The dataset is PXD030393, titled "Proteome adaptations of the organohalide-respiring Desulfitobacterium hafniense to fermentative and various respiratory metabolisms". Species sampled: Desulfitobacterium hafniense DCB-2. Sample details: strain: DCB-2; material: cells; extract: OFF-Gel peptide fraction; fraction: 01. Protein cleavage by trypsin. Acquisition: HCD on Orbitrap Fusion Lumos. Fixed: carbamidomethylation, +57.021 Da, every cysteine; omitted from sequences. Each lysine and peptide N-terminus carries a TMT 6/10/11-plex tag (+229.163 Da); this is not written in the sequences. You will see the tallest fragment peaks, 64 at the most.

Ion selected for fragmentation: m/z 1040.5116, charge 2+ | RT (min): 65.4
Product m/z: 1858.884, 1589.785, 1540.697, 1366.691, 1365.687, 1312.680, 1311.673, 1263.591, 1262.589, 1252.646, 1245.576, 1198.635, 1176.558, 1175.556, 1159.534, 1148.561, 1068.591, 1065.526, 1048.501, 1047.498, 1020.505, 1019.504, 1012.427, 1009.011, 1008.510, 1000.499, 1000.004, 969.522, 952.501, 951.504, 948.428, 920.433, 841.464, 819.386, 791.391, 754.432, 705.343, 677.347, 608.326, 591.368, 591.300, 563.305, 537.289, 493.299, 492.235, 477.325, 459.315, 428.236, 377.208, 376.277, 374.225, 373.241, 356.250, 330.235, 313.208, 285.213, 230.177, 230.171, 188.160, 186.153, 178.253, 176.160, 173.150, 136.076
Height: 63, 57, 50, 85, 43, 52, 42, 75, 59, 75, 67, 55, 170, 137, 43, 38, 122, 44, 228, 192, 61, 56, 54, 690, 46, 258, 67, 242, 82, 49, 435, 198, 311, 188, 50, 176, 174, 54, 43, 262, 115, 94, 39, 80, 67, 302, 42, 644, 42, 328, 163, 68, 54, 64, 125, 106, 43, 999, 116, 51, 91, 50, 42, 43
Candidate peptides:
1) M(ox)DYNNEVQSYNTK (confident)
Mods: oxidation on M1
Mass error: +4.9 ppm
Share of listed intensity explained: 63%
Bonds covered: 10 of 12
Species: Desulfitobacterium hafniense
Residues the ladder does not order: Y3-N4, N5-E6
Matched peaks:
* 136.076 = immonium Y
* 230.171 = tag ion
* 376.277 = y1
* 377.208 = b1
* 428.236 = b2-CH4SO
* 459.315 = y2-H2O
* 477.325 = y2
* 492.235 = b2
* 591.300 = b3-CH4SO
* 591.368 = y3
* 705.343 = b4-CH4SO
* 754.432 = y4
* 819.386 = b5-CH4SO
* 841.464 = y5
* 948.428 = b6-CH4SO
* 952.501 = y6-NH3
* 969.522 = y6
* 1008.510 = precursor-CH4SO++
* 1012.427 = b6
* 1047.498 = b7-CH4SO
* 1048.501 = b7-CH4SO isotope
* 1068.591 = y7
* 1175.556 = b8-CH4SO
* 1176.558 = b8-CH4SO isotope
* 1262.589 = b9-CH4SO
* 1263.591 = b9-CH4SO isotope
* 1311.673 = y9
* 1312.680 = y9 isotope